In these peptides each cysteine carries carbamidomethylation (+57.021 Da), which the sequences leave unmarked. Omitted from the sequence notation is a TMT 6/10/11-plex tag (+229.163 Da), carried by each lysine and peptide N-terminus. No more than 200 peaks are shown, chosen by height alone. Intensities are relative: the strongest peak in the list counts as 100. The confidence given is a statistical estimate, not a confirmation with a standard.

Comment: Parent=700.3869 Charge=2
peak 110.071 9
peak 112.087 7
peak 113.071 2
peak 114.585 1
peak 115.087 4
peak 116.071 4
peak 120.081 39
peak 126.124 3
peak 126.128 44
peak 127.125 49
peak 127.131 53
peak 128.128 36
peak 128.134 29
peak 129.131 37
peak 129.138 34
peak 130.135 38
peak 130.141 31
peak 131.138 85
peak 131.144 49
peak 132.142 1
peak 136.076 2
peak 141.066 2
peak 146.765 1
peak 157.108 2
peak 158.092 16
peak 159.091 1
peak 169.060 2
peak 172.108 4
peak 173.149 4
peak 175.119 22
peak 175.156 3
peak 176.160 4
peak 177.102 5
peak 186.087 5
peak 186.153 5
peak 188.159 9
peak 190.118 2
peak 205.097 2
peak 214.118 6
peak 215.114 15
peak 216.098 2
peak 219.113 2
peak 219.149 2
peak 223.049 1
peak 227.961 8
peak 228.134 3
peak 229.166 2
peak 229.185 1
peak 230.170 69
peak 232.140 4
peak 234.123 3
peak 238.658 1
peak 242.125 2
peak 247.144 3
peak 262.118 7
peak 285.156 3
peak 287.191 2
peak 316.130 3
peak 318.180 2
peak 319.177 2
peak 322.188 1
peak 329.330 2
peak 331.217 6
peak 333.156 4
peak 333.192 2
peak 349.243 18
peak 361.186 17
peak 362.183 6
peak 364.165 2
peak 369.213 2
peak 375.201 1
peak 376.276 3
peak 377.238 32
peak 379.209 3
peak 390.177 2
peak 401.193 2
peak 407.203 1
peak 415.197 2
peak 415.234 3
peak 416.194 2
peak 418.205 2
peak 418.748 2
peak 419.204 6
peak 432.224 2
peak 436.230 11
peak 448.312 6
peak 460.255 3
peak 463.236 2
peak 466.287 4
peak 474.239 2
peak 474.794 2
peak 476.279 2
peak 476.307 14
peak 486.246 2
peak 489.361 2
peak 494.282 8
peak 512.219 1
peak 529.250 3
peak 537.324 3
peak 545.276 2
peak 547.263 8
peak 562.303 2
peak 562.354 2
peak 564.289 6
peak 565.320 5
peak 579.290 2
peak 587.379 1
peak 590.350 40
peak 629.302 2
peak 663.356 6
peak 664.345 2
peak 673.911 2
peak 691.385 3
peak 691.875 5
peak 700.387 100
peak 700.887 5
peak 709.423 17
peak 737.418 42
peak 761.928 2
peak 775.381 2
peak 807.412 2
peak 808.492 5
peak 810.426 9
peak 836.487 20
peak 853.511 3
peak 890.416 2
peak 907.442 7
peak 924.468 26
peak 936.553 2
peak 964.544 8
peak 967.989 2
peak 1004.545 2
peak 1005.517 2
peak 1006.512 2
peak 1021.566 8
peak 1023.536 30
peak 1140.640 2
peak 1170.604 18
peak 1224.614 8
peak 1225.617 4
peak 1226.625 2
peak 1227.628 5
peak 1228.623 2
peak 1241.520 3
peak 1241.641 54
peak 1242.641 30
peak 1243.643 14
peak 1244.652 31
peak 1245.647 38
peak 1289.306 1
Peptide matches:
1) FVNFVQGFGR 99%
Share of listed intensity explained: 75%
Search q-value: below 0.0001
Protein's organism: Drosophila melanogaster
Precursor neutral mass: 1398.759 Da
Explained peaks: 112.087 is R-17 immonium | 120.081 is F immonium | 126.124 is reporter | 126.128 is reporter | 127.125 is reporter | 127.131 is reporter | 128.128 is reporter | 128.134 is reporter | 129.131 is reporter | 129.138 is reporter | 130.135 is reporter | 130.141 is reporter | 131.138 is reporter | 131.144 is reporter | 132.142 is reporter 13C | 157.108 is y1-18 | 158.092 is y1-17 | 175.119 is y1 | 177.102 is internal GF-28 | 186.087 is internal QG | 205.097 is internal GF | 214.118 is internal VN | 215.114 is y2-17 | 219.149 is internal FV-28 | 228.134 is internal VQ | 230.170 is cleaved tag | 232.140 is y2 | 234.123 is internal NF-28 | 247.144 is internal FV | 262.118 is internal NF | 285.156 is internal VQG | 333.156 is internal QGF | 349.243 is a1 | 361.186 is internal VNF | 362.183 is y3-17 | 375.201 is internal FVQ | 377.238 is b1 | 379.209 is y3 | 390.177 is internal QGFG | 419.204 is y4-17 | 432.224 is internal FVQG | 436.230 is y4 | 448.312 is a2 | 460.255 is internal VNFV | 476.307 is b2 | 547.263 is y5-17 | 562.354 is a3 | 564.289 is y5 | 590.350 is b3 | 663.356 is y6 | 691.385 is prec-18^2 | 691.875 is prec-17^2 | 700.387 is prec^2 | 700.887 is prec^2 13C | 709.423 is a4 | 737.418 is b4 | 808.492 is a5 | 810.426 is y7 | 836.487 is b5 | 907.442 is y8-17 | 924.468 is y8 | 936.553 is a6 | 964.544 is b6 | 1004.545 is b7-17 | 1021.566 is b7 | 1023.536 is y9

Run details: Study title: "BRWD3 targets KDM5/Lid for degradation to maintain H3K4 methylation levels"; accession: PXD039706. The sample was sourced from Drosophila melanogaster. Recorded for this sample: material: embryos; time: 18-24 h after egg laying; extract: anti-HA immunoprecipitation; mixed conditions: BRWD3-HA IP and Oregon-R control IP, 3 replicates each. The digestion used trypsin. Spectra were recorded on Orbitrap Fusion using HCD fragmentation.